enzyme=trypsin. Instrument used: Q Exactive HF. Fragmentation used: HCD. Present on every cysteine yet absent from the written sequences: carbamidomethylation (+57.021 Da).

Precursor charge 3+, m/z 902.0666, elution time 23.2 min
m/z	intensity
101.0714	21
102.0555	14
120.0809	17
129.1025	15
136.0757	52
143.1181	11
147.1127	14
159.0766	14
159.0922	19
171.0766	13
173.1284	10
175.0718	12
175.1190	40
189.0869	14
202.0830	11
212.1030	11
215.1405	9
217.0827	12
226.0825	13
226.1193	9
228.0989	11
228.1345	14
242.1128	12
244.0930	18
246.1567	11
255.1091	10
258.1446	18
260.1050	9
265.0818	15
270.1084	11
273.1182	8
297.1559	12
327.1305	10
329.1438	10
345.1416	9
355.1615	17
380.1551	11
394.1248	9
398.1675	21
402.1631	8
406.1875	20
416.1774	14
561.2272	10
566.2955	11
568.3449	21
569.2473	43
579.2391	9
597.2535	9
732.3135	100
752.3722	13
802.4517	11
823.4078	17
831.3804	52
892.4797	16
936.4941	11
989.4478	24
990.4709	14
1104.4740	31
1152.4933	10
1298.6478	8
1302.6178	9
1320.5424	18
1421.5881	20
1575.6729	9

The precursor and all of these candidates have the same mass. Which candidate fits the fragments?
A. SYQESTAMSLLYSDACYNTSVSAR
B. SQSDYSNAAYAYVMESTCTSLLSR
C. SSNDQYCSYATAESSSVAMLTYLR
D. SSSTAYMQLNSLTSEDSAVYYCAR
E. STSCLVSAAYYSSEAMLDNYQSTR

Answer: D
b and y ions matched: 2 for A, 1 for B, 2 for C, 12 for D and 2 for E.

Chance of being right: 0.99
Interpreted peaks: 101.07 is Q immonium; 102.06 is E immonium; 136.08 is Y immonium; 159.08 is internal-SA; 171.08 is internal-ST-H2O; 175.07 is b2; 175.12 is y1; 189.09 is internal-ST; 202.08 is internal-NS; 215.14 is internal-LT; 217.08 is internal-SE; 228.13 is internal-LN; 244.09 is b3-H2O; 246.16 is y2; 258.14 is internal-SAV; 260.11 is internal-MQ; 345.14 is b4-H2O; 406.19 is y3; 416.18 is b5-H2O; 569.25 is y4; 579.24 is b6-H2O; 597.25 is b6; 732.31 is y5; 831.38 is y6; 989.45 is y8; 1104.47 is y9; 1152.49 is b11-H2O; 1320.54 is y11; 1421.59 is y12